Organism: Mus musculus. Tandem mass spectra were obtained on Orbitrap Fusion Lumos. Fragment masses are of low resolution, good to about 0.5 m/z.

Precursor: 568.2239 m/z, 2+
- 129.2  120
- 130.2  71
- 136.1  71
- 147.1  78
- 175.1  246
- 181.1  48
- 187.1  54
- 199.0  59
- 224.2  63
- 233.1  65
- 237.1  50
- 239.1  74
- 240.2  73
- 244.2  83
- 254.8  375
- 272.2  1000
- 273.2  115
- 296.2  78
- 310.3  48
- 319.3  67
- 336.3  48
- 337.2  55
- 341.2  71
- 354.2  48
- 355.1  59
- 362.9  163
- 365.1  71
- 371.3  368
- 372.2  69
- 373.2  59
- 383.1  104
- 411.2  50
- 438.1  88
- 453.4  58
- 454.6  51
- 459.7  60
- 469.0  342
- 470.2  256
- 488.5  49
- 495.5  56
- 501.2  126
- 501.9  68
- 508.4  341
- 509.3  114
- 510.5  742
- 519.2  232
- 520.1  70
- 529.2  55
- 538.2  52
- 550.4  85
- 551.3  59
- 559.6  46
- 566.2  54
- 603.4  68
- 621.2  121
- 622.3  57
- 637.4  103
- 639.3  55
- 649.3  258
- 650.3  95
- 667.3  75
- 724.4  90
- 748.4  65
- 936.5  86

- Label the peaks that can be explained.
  {"y1 +R": 175.1, "y2 +P": 272.2, "y3 +V": 371.3, "y4 +H": 508.4, "y4^2": 254.8, "y5 +E": 637.4, "y5^2": 319.3, "y6 +S": 724.4, "y6^2": 362.9, "b6^2": 383.1, "b2-98": 199.0, "b6-98": 667.3, "parent-98^2": 519.2, "y3+i": 372.2, "y4+i": 509.3}

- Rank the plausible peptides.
  ES[+79.9663]DSEHVPR
Chance of being right: 95%

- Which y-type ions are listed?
  y1, y2, y3, y4, y5 and y6.

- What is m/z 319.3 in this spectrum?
  The identity of the m/z 319.3 peak is y5^2: the last 5 residues (EHVPR), charge 2+.

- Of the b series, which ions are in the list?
  b6.